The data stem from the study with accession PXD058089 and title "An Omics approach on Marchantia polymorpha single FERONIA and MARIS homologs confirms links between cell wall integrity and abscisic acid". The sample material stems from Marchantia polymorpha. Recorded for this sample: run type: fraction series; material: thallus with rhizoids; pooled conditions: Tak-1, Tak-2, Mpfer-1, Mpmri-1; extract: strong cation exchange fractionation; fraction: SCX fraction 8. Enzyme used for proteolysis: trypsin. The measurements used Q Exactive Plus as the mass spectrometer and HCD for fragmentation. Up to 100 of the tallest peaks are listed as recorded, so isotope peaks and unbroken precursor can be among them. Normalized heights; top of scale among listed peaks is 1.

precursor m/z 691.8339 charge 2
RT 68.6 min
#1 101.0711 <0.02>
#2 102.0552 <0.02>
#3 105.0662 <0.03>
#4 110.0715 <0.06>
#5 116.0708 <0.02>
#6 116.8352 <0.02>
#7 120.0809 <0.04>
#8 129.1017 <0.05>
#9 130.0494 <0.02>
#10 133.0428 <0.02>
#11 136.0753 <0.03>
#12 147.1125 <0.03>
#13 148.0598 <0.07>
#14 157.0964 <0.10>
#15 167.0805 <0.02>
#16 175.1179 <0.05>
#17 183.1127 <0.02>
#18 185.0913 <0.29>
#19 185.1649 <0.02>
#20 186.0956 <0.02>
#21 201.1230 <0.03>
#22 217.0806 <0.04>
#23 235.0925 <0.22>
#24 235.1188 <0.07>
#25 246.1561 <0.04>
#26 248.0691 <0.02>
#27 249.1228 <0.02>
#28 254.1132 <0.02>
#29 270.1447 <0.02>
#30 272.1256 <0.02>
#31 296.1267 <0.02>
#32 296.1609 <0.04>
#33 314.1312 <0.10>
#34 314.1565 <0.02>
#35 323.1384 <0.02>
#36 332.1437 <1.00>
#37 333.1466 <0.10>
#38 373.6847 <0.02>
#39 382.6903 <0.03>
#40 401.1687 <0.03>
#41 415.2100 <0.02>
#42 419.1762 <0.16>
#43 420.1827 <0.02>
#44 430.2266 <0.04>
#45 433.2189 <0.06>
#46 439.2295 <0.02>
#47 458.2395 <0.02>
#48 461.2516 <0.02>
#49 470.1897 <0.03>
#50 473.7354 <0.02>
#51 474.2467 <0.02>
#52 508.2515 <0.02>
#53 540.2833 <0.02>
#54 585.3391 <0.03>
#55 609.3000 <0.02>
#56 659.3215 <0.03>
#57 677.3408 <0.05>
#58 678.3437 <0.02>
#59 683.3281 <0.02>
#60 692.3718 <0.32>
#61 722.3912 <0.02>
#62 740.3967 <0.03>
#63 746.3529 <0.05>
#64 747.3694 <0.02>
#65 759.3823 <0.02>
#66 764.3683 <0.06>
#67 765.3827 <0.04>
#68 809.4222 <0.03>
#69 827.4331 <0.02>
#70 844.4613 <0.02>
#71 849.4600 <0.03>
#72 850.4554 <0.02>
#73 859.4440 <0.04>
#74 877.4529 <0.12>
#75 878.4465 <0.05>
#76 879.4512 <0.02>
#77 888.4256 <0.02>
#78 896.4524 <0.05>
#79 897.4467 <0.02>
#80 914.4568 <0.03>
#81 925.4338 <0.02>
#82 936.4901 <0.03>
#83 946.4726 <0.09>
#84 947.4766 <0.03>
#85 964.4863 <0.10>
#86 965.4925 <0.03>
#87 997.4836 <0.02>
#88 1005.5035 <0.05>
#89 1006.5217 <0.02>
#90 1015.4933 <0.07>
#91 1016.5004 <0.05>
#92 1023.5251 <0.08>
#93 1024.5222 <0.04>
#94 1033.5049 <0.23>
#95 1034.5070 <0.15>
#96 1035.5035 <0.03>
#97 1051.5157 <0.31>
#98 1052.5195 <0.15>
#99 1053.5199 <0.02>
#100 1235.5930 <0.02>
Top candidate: HPPTPFSLSSPSE (99%)
Modifications: none
Chemical formula: C62H91N15O21
Calculated monoisotopic mass: 1381.6514 Da
Bonds covered: 9 of 12
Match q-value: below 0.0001
Residues the ladder does not order: H1-P2, P3-T4, P5-F6
Assigned peaks:
imm. E	102.0552
imm. H	110.0715
imm. F	120.0809
y1-H2O	130.0494
y1	148.0598
int SP-CO	157.0964
int SP-H2O	167.0805
int SL-H2O	183.1127
int SP	185.0913
int SP isotope	186.0956
int SL	201.1230
y2-H2O	217.0806
y2	235.0925
b2	235.1188
int SSP-H2O	254.1132
int SSP	272.1256
int PPT	296.1609
y3-H2O	314.1312
b3-H2O	314.1565
y3	332.1437
y3 isotope	333.1466
b7-H2O 2+	373.6847
b7 2+	382.6903
y4-H2O	401.1687
b4-H2O	415.2100
y4	419.1762
y4 isotope	420.1827
b8-H2O 2+	430.2266
b4	433.2189
b8 2+	439.2295
b9-H2O 2+	473.7354
int PPTPF	540.2833
b12-H2O 2+	609.3000
b6-H2O	659.3215
b6	677.3408
b6 isotope	678.3437
parent-NH3 2+	683.3281
b7-H2O	746.3529
b7	764.3683
a8	849.4600
b8-H2O	859.4440
b8	877.4529
a9	936.4901
b9-H2O	946.4726
b9-H2O isotope	947.4766
b9	964.4863
b9 isotope	965.4925
a10	1023.5251
a10 isotope	1024.5222
b10-H2O	1033.5049
b10-H2O isotope	1034.5070
b10-H2O 2nd isotope	1035.5035
b10	1051.5157
b10 isotope	1052.5195
b10 2nd isotope	1053.5199
b12	1235.5930